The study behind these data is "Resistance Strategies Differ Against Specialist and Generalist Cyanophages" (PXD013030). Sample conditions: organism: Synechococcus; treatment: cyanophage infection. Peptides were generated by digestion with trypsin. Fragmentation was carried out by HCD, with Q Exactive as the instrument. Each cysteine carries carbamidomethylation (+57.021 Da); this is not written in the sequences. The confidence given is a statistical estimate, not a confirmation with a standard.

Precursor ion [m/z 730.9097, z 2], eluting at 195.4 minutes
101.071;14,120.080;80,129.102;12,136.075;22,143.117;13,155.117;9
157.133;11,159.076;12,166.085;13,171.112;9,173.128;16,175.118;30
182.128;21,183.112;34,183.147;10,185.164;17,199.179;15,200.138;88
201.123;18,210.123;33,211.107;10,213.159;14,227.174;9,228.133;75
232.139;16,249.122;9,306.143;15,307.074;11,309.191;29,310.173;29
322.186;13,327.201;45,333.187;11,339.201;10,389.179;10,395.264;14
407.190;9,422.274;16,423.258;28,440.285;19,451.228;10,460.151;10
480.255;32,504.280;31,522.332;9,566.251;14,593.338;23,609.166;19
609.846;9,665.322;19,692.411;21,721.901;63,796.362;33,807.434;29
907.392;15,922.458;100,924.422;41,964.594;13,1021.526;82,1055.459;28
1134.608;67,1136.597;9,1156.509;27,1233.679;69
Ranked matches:
#1 QVVLVDDVIFTGR (confidence 0.99)
Mods: none
Calculated monoisotopic mass: 1459.8035 Da
Precursor error: +0.9 ppm
Backbone bonds with an ion: 11 of 12
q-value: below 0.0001
Stretches of unproven order: Q1-V2
Fragment annotation:
- y1, 175.118
- y2, 232.139
- y3, 333.187
- y4, 480.255
- y5, 593.338
- y6, 692.411
- y7, 807.434
- y8, 922.458
- y9, 1021.526
- y10, 1134.608
- y11, 1233.679
- b2, 228.133
- b3, 327.201
- b4, 440.285
- b2-H2O, 210.123
- b2-NH3, 211.107
- b3-H2O, 309.191
- b3-NH3, 310.173
- b4-H2O, 422.274
- b4-NH3, 423.258
- a1, 101.071
- a2, 200.138
- parent-H2O²⁺, 721.901
- TG internal, 159.076
- VL-CO internal, 185.164
- VL internal, 213.159
- FT internal, 249.122
- FTG internal, 306.143
- imm. F, 120.080